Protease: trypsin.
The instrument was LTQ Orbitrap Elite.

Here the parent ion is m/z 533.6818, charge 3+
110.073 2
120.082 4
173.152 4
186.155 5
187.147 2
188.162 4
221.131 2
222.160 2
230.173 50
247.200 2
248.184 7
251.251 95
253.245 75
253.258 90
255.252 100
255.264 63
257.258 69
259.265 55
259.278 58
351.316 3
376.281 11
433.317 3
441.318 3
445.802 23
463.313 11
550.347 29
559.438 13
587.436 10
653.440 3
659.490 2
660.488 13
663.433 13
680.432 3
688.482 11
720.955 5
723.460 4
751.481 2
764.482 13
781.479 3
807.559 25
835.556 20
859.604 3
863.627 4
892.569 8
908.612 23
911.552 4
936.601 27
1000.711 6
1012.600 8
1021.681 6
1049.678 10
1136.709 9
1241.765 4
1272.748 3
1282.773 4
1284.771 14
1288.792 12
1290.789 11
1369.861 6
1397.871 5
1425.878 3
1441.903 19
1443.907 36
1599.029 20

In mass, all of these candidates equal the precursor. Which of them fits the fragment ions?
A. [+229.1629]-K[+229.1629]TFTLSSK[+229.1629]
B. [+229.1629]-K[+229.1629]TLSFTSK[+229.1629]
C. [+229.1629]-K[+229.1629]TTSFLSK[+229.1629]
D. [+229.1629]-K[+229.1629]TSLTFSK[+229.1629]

A, that is, [+229.1629]-K[+229.1629]TFTLSSK[+229.1629].

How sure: strong, 90%
Ions assigned: 120.082 imm F, 230.173 tag ion, 376.281 y1, 463.313 y2, 550.347 y3, 559.438 a1, 587.436 b1, 660.488 a2, 663.433 y4, 688.482 b2, 764.482 y5, 807.559 a3, 835.556 b3, 908.612 a4, 911.552 y6, 936.601 b4, 1012.600 y7, 1599.029 p